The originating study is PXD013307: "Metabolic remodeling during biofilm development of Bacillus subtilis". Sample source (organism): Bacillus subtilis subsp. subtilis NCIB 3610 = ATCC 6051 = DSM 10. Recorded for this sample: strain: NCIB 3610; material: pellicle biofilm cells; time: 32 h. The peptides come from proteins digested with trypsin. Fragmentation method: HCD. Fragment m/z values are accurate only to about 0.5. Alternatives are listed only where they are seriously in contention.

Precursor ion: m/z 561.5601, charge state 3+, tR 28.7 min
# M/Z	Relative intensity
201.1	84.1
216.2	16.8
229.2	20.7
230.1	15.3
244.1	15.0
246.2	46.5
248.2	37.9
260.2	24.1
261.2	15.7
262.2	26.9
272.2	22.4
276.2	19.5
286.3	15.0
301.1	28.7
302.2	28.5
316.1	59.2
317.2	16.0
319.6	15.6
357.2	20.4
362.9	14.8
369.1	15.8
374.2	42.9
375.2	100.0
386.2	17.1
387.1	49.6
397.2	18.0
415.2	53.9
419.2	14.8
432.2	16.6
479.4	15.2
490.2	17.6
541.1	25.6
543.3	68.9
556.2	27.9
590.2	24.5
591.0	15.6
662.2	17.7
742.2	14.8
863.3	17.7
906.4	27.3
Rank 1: DLQM(ox)YNC(cam)WHEDR
Assignment confidence: very high, 99%
Modified residues: oxidation on M4 and carbamidomethylation on C7
Calculated monoisotopic mass: 1681.6613 Da
Error: -1.7 ppm
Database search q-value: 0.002
Protein: Asparagine synthetase [glutamine-hydrolyzing] 2 (asnH, P42113)
Protein positions: 463-474
Organism: Bacillus subtilis
Stretches of unproven order: D1-L2, Y5-C7, E10-R12
Fragment assignments: 201.1 -> a2, 229.2 -> b2, 272.2 -> y2-18, 357.2 -> b3, 419.2 -> y3, 556.2 -> y4, 590.2 -> y8^2, 742.2 -> y5